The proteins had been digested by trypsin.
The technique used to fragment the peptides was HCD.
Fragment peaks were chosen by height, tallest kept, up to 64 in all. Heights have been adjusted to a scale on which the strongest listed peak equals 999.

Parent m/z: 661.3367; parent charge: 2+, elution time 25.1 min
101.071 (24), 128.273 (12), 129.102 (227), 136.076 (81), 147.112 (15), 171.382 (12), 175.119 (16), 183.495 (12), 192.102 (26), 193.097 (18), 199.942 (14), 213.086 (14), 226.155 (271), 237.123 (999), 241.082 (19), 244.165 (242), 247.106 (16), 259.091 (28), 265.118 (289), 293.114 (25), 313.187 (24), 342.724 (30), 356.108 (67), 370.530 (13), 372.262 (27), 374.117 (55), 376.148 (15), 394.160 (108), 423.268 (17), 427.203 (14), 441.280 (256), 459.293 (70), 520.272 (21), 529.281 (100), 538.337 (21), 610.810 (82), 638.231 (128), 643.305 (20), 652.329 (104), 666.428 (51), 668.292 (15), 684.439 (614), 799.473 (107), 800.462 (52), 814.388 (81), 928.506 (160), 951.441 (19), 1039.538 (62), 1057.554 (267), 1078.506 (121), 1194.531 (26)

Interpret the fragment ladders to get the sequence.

For precursor m/z 661.3367 and charge 2+: neutral mass 1320.659 Da.

With water plus a proton (19.018) as the starting point, the y ladder from the C-terminus reads:
y1 147.112: +128.094 = K
y2 244.165: +97.053 = P
y3 372.262: +128.097 = K
y4 459.293: +87.031 = S
y6 684.439: +225.146 = a gap, perhaps K + P
y7 799.473: +115.034 = D
y8 928.506: +129.033 = E
y9 1057.554: +129.048 = E
The last y ion falls 264.11 short of MH+, which corresponds to a gap, perhaps T + Y

The b ladder begins at 1.007 (a proton) and is read from the N-terminus:
b2 265.118: +264.111 = a gap, perhaps T + Y
b3 394.160: +129.042 = E
b5 638.231: +244.071 = a gap, perhaps D + E, or M(+15.99) + P
b? 1078.506: +440.275 = an unassigned stretch
Remaining mass between the last b ion and MH+ - H2O: 225.15 = a gap, perhaps K + P

Result: (264.111 Da)EED(225.146 Da)SKPK, incomplete where a mass is shown.

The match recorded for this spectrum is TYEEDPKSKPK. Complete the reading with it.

264.111 Da is TY, whose residues add up to 264.111.
225.146 Da is PK, whose residues add up to 225.148.
Whole peptide: calculated 1320.656 Da, measured 1320.659.

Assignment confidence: very strong
Identified fragments:
147.112: y1 +K
244.165: y2 +P
372.262: y3 +K
459.293: y4 +S
684.439: y6 +PK
342.724: y6 2+
799.473: y7 +D
928.506: y8 +E
1057.554: y9 +E
529.281: y9 2+
610.810: y10 2+ +Y
265.118: b2 +TY
394.160: b3 +E
638.231: b5 +ED
1078.506: b9
129.102: y1-H2O
226.155: y2-H2O
441.280: y4-H2O
666.428: y6-H2O
1039.538: y9-H2O
520.272: y9-H2O 2+
247.106: b2-H2O
376.148: b3-H2O
237.123: a2
652.329: parent-H2O 2+
213.086: int DP
241.082: int EE-H2O
259.091: int EE
293.114: int YE
313.187: int PKS
356.108: int EED-H2O
374.117: int EED
538.337: int PKSKP
136.076: imm(Y)